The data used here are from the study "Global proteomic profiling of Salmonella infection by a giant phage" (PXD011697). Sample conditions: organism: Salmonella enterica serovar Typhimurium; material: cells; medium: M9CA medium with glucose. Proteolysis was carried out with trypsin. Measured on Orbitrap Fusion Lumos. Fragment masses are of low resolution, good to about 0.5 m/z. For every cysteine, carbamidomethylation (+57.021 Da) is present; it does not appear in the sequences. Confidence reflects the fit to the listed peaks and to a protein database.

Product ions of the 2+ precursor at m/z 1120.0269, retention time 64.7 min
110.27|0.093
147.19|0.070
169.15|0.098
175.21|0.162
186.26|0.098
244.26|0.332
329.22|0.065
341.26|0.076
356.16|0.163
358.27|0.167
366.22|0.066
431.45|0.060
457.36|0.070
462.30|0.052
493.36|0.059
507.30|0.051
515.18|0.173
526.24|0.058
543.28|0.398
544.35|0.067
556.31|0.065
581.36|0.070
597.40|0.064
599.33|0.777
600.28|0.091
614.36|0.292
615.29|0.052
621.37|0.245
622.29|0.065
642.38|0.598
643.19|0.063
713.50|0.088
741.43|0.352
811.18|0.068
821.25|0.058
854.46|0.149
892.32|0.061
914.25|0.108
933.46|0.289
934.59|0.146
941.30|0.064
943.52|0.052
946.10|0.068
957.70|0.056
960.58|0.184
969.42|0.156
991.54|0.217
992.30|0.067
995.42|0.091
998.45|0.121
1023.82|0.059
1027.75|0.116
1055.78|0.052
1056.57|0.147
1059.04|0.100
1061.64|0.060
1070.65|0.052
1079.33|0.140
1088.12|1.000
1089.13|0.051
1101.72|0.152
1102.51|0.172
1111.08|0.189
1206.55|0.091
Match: GQYGHVVIDM(ox)YPLEPGSNPK + a sodium ion in place of a proton (+21.982 Da) (site open) (prob. 90%)
Neutral mass: 2238.039 Da
Interpreted peaks:
110.27|0.093 immonium H
147.19|0.070 y1
169.15|0.098 b2-NH3
175.21|0.162 ?
186.26|0.098 b2
244.26|0.332 y2
329.22|0.065 ?
341.26|0.076 y3-NH3
356.16|0.163 ?
358.27|0.167 y3
366.22|0.066 ?
431.45|0.060 ?
457.36|0.070 ?
462.30|0.052 ?
493.36|0.059 ?
507.30|0.051 ?
515.18|0.173 ?
526.24|0.058 b5-NH3
543.28|0.398 b5
544.35|0.067 b5 M+1
556.31|0.065 ?
581.36|0.070 y6-H2O
597.40|0.064 ?
599.33|0.777 y6
600.28|0.091 y6 M+1
614.36|0.292 a6
615.29|0.052 ?
621.37|0.245 ?
622.29|0.065 ?
642.38|0.598 b6
643.19|0.063 b6 M+1
713.50|0.088 a7
741.43|0.352 b7
811.18|0.068 ?
821.25|0.058 ?
854.46|0.149 b8
892.32|0.061 ?
914.25|0.108 ?
933.46|0.289 ?
934.59|0.146 ?
941.30|0.064 ?
943.52|0.052 y9-NH3
946.10|0.068 y17^2+
957.70|0.056 ?
960.58|0.184 y9
969.42|0.156 b9
991.54|0.217 ?
992.30|0.067 ?
995.42|0.091 ?
998.45|0.121 ?
1023.82|0.059 ?
1027.75|0.116 y18^2+
1055.78|0.052 ?
1056.57|0.147 ?
1059.04|0.100 ?
1061.64|0.060 ?
1070.65|0.052 ?
1079.33|0.140 ?
1088.12|1.000 ?
1089.13|0.051 ?
1101.72|0.152 ?
1102.51|0.172 ?
1111.08|0.189 parent-H2O^2+
1206.55|0.091 ?